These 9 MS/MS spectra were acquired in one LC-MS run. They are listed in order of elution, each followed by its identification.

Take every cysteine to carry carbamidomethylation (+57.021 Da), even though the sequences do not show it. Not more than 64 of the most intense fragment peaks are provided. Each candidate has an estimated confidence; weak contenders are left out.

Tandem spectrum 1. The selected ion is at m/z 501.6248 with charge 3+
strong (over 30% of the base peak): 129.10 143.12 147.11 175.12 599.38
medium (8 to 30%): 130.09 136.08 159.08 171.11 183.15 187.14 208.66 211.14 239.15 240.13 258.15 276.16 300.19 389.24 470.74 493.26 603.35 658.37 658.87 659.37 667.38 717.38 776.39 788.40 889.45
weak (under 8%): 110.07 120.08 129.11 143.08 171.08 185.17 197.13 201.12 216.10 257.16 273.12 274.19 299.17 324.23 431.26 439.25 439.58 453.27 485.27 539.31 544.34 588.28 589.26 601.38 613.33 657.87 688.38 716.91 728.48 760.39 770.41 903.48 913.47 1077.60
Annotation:
129.10: y1-H2O+
143.12: a2+
599.38: y5+
147.11: y1+
130.09: y1-NH3+
171.11: b2+
389.24: y3+
136.08: imm Y
300.19: y5++
776.39: b7+
258.15: y2-H2O+
276.16: y2+
324.23: internal PIL
613.33: b6+
657.87: y11-H2O++
453.27: internal PILE
299.17: b3+
Top hit: AVQKDAYKPILEK
Assignment confidence: confident
Alternatives: none in contention
PTMs: none
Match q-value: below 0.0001

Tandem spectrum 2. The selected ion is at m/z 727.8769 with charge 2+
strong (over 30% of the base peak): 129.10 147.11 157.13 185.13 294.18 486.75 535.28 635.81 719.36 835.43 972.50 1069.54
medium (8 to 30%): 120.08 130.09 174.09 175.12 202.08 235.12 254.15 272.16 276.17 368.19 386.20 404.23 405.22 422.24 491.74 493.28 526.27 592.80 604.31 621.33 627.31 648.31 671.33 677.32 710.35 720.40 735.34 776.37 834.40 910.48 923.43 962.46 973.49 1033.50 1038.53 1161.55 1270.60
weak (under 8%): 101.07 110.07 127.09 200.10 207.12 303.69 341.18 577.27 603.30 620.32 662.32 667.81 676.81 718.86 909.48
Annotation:
1069.54: y9+
535.28: y9++
185.13: b2+
294.18: y2+
835.43: y7+
486.75: y8++
129.10: y1-H2O+
635.81: y11++
719.36: precursor-NH3++
147.11: y1+
972.50: y8+
157.13: a2+
671.33: y12++
720.40: y6+
120.08: imm F
272.16: b3+
493.28: y4+
235.12: internal PH
621.33: y5+
202.08: internal SN
368.19: b4-H2O+
1033.50: b10+
735.34: b7+
962.46: b9+
130.09: y1-NH3+
526.27: y9-H2O++
386.20: b4+
422.24: y3+
404.23: y3-H2O+
254.15: b3-H2O+
276.17: y2-H2O+
174.09: internal SN-CO
648.31: internal PHDVQA
604.31: y5-NH3+
200.10: internal QA
110.07: imm H
101.07: imm Q
662.32: y12-H2O++
207.12: internal PH-CO
620.32: b6+
577.27: internal PHDVQ
Top hit: IASNPHDVQAQFK
Assignment confidence: confident
Alternatives: none in contention
PTMs: none
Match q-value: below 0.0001

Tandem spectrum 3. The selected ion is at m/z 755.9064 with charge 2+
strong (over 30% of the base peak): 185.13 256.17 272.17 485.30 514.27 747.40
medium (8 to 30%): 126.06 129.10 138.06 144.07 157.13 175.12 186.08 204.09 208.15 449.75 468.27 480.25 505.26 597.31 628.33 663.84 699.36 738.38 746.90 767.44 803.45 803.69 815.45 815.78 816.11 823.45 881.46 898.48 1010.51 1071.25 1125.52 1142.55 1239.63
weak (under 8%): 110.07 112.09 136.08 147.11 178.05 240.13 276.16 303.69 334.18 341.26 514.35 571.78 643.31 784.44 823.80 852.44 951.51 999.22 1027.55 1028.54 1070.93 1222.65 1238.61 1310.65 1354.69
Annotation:
514.27: y9++
747.40: precursor-NH3++
185.13: b2+
256.17: b3+
485.30: y4+
272.17: y2+
1125.52: y10-NH3+
663.84: y12++
449.75: y8++
157.13: a2+
699.36: y13++
1239.63: b12+
175.12: y1+
505.26: y9-H2O++
881.46: y8-NH3+
1010.51: y9-NH3+
468.27: y4-NH3+
746.90: precursor-H2O++
628.33: y11++
597.31: y5-NH3+
898.48: y8+
1142.55: y10+
1238.61: y11-NH3+
571.78: y10++
784.44: y7+
112.09: imm R-NH3
Top hit: IAAIDENGLEGRPR
Assignment confidence: confident
Alternatives: none in contention
PTMs: none
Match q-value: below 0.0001

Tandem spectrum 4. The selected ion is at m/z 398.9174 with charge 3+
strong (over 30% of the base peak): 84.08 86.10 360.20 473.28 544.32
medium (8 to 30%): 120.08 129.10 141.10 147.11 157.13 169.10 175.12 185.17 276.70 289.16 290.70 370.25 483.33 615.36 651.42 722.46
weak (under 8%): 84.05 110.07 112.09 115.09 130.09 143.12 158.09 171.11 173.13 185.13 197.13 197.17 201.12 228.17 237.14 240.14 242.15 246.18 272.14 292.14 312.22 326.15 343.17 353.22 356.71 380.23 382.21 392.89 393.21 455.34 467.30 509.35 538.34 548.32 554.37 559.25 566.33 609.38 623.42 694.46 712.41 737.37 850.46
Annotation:
86.10: imm L/I
360.20: y3+
544.32: y5+
473.28: y4+
84.08: imm K-NH3
615.36: y6+
175.12: y1+
483.33: b5+
651.42: b7+
157.13: internal AL-CO
722.46: b8+
289.16: y2+
370.25: b4+
169.10: internal PA
141.10: internal PA-CO
290.70: b6++
272.14: y2-NH3+
712.41: y7+
356.71: y7++
240.14: internal PAA
343.17: y3-NH3+
185.13: internal AL
158.09: y1-NH3+
237.14: y4++
623.42: a7+
143.12: internal GL-CO
242.15: internal AGL
694.46: a8+
455.34: a5+
353.22: b4-NH3+
112.09: imm R-NH3
171.11: internal GL
Top hit: LKAGLPAALANR
Assignment confidence: confident
Alternatives: none in contention
PTMs: none
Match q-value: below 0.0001

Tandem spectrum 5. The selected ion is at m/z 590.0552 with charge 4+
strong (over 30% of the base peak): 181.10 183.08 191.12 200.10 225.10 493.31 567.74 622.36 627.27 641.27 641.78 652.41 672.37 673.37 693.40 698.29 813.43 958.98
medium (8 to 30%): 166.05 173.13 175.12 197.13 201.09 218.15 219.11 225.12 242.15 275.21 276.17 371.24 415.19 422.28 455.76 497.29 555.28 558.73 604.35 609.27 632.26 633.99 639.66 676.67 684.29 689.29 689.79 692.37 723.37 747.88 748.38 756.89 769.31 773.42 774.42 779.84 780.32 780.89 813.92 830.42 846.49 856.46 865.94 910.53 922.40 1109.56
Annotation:
200.10: b2+
958.98: y16++
183.08: b2-NH3+
865.94: y15++
723.37: y12++
1109.56: y9+
830.42: y14++
218.15: y2+
639.66: y16+++
780.89: y13++
555.28: y9++
Top hit: AQLQWAVDHAKDDEYKQIAK
Assignment confidence: fairly confident
Alternatives: none in contention
PTMs: none
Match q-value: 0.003

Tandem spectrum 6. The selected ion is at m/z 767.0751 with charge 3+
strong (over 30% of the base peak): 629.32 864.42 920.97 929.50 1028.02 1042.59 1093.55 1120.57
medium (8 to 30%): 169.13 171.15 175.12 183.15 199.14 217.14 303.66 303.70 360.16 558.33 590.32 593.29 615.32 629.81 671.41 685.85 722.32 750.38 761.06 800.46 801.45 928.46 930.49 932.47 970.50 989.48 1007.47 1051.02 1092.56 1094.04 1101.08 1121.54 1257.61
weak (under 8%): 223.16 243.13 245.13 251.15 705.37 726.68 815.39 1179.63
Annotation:
929.50: y8+
1120.57: b10+
1042.59: y9+
629.32: b11++
1093.55: a10+ isotope
800.46: y7+
1092.56: a10+
1051.02: y18++
590.32: y10++
171.15: a2+
685.85: b12++
989.48: b9-H2O+
671.41: y6+
750.38: b13++
1007.47: b9+
1257.61: b11+
175.12: y1+
761.06: precursor-H2O+++
558.33: y5+
199.14: b2+
928.46: b16++
1179.63: y10+
223.16: internal IH-CO
243.13: internal IE
251.15: internal IH
Top hit: VVADDRYTSIHIEELNVVAR
Assignment confidence: confident
Alternatives: none in contention
PTMs: none
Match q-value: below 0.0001

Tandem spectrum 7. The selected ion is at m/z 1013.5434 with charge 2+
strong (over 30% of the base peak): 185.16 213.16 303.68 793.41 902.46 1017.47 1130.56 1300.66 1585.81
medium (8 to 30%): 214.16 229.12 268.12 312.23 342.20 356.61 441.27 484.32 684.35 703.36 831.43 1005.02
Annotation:
213.16: b2+
1585.81: y16+
185.16: a2+
793.41: y16++
1130.56: y11+
1017.47: y10+
1300.66: y13+
902.46: y9+
312.23: b3+
229.12: internal VE
831.43: y8+
703.36: y7+
1005.02: precursor-NH3++
342.20: internal IVE
441.27: b4+
Top hit: VIVEPSTGLLDAQADDLAAK
Assignment confidence: fairly confident
Alternatives: none in contention
PTMs: none
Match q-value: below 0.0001

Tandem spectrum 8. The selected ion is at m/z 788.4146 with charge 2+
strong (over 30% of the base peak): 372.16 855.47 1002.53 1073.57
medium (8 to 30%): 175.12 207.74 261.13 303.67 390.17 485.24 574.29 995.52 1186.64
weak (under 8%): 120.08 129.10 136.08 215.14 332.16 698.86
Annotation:
855.47: y8+
1002.53: b9+
372.16: b3-H2O+
1073.57: y10+
390.17: b3+
1186.64: y11+
485.24: b4-H2O+
574.29: b5+
175.12: y1+
261.13: internal LM[+15.9949]
332.16: internal M[+15.9949]LA
120.08: imm F
215.14: a2+
Top hit: ELM[+15.9949]LAFPALVNGER
Assignment confidence: fairly confident
Alternatives: none in contention
PTMs: oxidation on M3
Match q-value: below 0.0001

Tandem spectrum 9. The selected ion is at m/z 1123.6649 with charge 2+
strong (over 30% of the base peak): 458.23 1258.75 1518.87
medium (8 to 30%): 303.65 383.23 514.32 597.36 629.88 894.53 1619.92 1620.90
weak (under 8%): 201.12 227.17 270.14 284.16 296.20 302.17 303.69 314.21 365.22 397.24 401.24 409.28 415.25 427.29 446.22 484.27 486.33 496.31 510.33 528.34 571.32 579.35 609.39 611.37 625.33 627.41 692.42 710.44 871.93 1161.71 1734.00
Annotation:
1518.87: y14+
458.23: y4+
1258.75: y12+
629.88: y12++
1619.92: y15+
894.53: y8+
383.23: b4-H2O+
514.32: b5+
270.14: b3-H2O+
710.44: b7-H2O+
401.24: b4+
415.25: internal TSIL
1161.71: y11+
284.16: internal TSI-H2O
496.31: b5-H2O+
609.39: b6-H2O+
427.29: internal SILL
201.12: b2+
296.20: internal SIL-H2O
571.32: y5+
365.22: internal PPGI
627.41: b6+
302.17: internal TSI
314.21: internal SIL
227.17: internal IL
Top hit: VTSILLTPYPPGIPLLIPGER
Assignment confidence: confident
Alternatives: none in contention
PTMs: none
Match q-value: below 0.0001

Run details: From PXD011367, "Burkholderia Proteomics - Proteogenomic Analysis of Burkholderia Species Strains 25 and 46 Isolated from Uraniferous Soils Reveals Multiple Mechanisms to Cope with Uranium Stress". Origin (species): Burkholderia sp. H5.7(2011). The peptides come from proteins digested with trypsin. Note that the instrument was Q Exactive.